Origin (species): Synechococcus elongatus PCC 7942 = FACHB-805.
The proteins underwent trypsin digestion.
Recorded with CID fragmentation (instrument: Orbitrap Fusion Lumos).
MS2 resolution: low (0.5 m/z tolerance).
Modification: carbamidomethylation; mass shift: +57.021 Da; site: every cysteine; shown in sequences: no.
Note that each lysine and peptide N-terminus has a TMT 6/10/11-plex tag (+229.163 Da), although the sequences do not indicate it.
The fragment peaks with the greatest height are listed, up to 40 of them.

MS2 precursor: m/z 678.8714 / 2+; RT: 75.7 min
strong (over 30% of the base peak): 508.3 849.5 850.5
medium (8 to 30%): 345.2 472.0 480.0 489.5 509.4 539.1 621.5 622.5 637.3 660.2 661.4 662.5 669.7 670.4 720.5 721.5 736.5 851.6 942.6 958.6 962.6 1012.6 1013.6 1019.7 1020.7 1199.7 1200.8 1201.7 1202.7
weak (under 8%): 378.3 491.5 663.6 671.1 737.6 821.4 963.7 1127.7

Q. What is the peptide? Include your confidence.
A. DYLVEIGYR [firm]

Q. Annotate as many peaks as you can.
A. 345.2 -> b1 | 378.3 -> y3-NH3 | 508.3 -> y4 or b2 | 621.5 -> b3 | 622.5 -> b3 isotope | 720.5 -> b4 | 721.5 -> b4 isotope | 736.5 -> y6 | 821.4 -> a5 | 849.5 -> y7 | 850.5 -> y7 isotope | 962.6 -> b6 | 963.7 -> b6 isotope | 1012.6 -> y8 | 1013.6 -> y8 isotope | 1019.7 -> b7 | 1020.7 -> b7 isotope

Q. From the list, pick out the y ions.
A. y6, y7 and y8.